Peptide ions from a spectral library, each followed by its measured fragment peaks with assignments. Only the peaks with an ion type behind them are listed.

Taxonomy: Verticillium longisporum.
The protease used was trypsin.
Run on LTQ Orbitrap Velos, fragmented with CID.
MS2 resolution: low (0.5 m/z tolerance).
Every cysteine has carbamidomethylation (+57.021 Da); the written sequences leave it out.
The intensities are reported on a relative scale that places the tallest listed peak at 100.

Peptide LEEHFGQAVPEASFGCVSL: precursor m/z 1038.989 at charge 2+
682.31, 2.5 (y6)
769.27, 4.9 (y7)
840.30, 2.7 (y8)
841.38, 3.0 (b7)
912.40, 5.7 (b8)
913.56, 1.3 (b8+i)
918.41, 2.0 (y17^2)
930.13, 23.1 (b17^2)
973.72, 12.0 (b18^2 or y18-H2O^2)
1011.50, 100.0 (b9)
1012.50, 28.0 (b9+i)
1048.44, 2.1 (y10-H2O)
1066.43, 65.4 (y10)
1067.57, 24.1 (y10+i)
1165.53, 4.1 (y11)
1166.70, 1.1 (y11+i)
1237.50, 4.0 (b11)
1238.47, 1.9 (b11+i)
1308.49, 8.7 (b12)
1309.65, 2.9 (b12+i)
1395.60, 3.9 (b13)
1396.78, 1.9 (b13+i)
1542.63, 4.6 (b14)
1543.61, 2.5 (b14+i)
Reliability: very strong

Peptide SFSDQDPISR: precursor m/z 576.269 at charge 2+
207.26, 17.4 (a2)
235.09, 10.5 (b2)
322.28, 4.1 (b3)
437.18, 6.3 (b4)
450.32, 11.8 (y8-H2O^2)
459.28, 22.2 (y8^2)
472.39, 31.5 (y4)
532.86, 8.7 (y9^2)
565.12, 10.1 (b5)
567.33, 100.0 (precursor-H2O^2)
569.37, 3.0 (y5-H2O)
587.32, 19.8 (y5)
680.15, 10.3 (b6)
715.41, 14.9 (y6)
830.44, 16.0 (y7)
890.48, 8.7 (b8)
899.53, 2.9 (y8-H2O)
917.49, 70.8 (y8)
977.50, 3.2 (b9)
Reliability: very strong